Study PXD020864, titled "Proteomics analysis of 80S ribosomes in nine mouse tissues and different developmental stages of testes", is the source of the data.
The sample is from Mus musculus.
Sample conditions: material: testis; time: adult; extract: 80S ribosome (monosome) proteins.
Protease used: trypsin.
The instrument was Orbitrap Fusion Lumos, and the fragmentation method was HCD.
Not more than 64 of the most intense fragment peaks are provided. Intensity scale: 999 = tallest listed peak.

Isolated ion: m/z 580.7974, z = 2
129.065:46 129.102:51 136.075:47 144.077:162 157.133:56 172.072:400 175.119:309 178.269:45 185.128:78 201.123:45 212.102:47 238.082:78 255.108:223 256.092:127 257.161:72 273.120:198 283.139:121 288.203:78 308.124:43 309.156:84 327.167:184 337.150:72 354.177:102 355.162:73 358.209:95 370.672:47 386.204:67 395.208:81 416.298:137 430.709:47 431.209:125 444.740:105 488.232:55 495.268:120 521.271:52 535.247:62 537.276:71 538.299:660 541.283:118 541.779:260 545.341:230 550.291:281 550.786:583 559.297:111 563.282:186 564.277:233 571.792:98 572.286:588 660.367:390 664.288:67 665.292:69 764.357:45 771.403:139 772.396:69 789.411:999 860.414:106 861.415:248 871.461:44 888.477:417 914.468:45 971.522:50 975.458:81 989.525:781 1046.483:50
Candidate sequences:
#1 [Carbamyl]-QTVEDEKLR (confidence 85%)
PTMs: carbamylation on the N-terminus | Bond coverage: 8 of 8 | Order not fixed by the main ion series: none
Peak annotations: 175.119 is y1+ +R, 288.203 is y2+ +L, 416.298 is y3+ +K, 545.341 is y4+ +E, 660.367 is y5+ +D, 789.411 is y6+ +E, 395.208 is y6++, 888.477 is y7+ +V, 444.740 is y7++, 989.525 is y8+ +T, 495.268 is y8++, 172.072 is b1+ +[Carbamyl]-Q, 273.120 is b2+ +T, 771.403 is y6-H2O+, 386.204 is y6-H2O++, 971.522 is y8-H2O+, 255.108 is b2-H2O+, 256.092 is b2-NH3+, 354.177 is b3-H2O+, 355.162 is b3-NH3+, 144.077 is a1+, 571.792 is parent-H2O++, 572.286 is parent-NH3++, 201.123 is int TV